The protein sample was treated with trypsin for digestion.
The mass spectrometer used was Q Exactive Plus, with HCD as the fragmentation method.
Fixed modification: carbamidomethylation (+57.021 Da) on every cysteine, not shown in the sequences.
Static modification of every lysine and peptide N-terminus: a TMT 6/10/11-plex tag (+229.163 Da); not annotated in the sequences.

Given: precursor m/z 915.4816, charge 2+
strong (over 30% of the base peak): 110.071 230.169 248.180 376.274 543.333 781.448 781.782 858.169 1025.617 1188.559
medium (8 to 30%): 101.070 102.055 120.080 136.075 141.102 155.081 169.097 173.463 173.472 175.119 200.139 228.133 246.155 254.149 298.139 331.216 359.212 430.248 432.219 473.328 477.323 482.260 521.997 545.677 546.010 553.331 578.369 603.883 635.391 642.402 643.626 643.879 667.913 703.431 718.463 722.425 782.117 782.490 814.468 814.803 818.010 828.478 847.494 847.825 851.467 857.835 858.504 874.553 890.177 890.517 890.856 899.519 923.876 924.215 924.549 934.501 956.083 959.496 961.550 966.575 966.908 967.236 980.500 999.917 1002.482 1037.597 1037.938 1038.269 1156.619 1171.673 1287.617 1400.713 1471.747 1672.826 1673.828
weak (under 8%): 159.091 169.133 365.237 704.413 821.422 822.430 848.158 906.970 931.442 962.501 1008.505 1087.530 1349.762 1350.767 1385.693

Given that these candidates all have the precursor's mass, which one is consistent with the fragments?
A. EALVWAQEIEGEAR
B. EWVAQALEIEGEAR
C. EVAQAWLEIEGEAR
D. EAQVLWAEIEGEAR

A; EALVWAQEIEGEAR. For the b and y ions, the match counts are 16 for A, 6 for B, 6 for C and 8 for D.

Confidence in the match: very high
Peaks accounted for: 101.070 is imm Q, 102.055 is imm E, 159.091 is imm W, 175.119 is y1, 230.169 is whole tag, 246.155 is y2, 331.216 is a1, 359.212 is b1, 430.248 is b2, 432.219 is y4, 543.333 is b3, 642.402 is b4, 828.478 is b5, 899.519 is b6, 906.970 is prec-17^2, 931.442 is y8, 1002.482 is y9, 1156.619 is b8, 1188.559 is y10, 1287.617 is y11, 1400.713 is y12, 1471.747 is y13